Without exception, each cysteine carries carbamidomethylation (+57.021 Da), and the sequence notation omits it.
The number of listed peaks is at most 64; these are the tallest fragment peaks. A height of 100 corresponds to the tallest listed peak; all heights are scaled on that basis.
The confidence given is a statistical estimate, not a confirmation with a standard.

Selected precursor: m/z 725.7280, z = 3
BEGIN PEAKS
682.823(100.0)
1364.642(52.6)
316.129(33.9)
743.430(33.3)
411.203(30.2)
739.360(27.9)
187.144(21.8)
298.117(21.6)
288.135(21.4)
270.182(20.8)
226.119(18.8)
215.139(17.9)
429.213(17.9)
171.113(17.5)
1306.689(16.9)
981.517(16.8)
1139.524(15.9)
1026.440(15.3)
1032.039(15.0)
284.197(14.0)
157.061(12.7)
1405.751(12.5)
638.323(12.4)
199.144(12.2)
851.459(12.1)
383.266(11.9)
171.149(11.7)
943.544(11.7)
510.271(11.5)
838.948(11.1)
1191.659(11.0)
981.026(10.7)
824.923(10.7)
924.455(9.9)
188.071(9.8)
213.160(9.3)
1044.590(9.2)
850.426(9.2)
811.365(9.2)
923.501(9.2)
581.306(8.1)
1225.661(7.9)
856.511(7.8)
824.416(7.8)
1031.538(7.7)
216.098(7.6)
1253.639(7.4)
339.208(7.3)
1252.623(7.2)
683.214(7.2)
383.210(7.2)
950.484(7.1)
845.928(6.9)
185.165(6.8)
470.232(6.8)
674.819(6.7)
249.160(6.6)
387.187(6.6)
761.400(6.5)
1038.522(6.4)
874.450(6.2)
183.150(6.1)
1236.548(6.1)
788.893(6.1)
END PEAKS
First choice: ITDGLGNVVDFTSLPEELKK, probability 0.90
PTMs: none; Molecular formula: C97H159N23O33; Calculated monoisotopic mass: 2174.1471 Da; Backbone bonds with an ion: 11 of 19; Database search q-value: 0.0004; Precursor neutral mass: 2174.162 Da; Residues whose order the peaks leave open: L5-V8, P15-K20
Identified fragments: 743.430 (y6) | 856.511 (y7) | 943.544 (y8) | 1044.590 (y9) | 1191.659 (y10) | 1306.689 (y11) | 1405.751 (y12) | 923.501 (y17^2) | 1031.538 (y19^2) | 215.139 (b2) | 387.187 (b4) | 851.459 (b9-H2O) | 187.144 (a2) | 1032.039 (y19^2 M+1)

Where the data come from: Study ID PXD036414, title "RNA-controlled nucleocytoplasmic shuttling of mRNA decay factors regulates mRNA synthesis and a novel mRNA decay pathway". The sample was taken from Saccharomyces cerevisiae. The sample: treatment: anti-FLAG pull-down (bait Xrn1-FLAG); extract: SDS-PAGE in-gel tryptic digest. The proteins underwent trypsin digestion. MS2 spectra: HCD, acquired on Q Exactive.